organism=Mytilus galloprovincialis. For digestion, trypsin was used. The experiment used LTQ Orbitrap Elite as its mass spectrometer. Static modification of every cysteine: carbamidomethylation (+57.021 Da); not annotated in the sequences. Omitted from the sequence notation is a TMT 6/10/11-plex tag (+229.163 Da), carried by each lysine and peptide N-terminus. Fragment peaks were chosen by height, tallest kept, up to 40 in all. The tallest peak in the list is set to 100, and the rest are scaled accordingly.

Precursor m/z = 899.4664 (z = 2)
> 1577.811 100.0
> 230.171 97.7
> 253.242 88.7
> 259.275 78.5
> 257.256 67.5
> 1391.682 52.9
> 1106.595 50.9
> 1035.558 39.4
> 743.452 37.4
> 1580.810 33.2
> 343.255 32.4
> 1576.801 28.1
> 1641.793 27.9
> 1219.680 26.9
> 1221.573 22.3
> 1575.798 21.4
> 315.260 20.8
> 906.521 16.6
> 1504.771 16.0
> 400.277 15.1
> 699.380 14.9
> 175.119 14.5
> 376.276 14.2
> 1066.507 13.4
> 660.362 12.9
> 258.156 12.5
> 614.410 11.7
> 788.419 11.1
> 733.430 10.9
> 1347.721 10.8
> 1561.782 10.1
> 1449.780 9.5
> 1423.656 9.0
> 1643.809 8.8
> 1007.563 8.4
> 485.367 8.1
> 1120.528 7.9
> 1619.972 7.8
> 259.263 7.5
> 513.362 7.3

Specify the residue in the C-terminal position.
Arginine (R)

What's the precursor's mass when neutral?
(m/z − 1.00728) × 2 = 1796.918 Da.

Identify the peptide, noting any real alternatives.
1. LGLTEYEAIQEM[Oxidation]R	confident, 99%

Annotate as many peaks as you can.
ion	m/z
tag ion	230.171
y12-CH4SO	1391.682
b8	1106.595
b7	1035.558
b5	743.452
b1	343.255
b9	1219.680
y10-CH4SO	1221.573
a1	315.260
b6	906.521
b2	400.277
y6-CH4SO	699.380
y1	175.119
y2-CH4SO	258.156
b4	614.410
a7	1007.563
a3	485.367
y9-CH4SO	1120.528
b3	513.362
Probably co-isolated: LMGEQYDLEDK (2+), giving y1 376.276, b4 660.362, y4 733.430, b5 788.419, b7 1066.507, b10 1423.656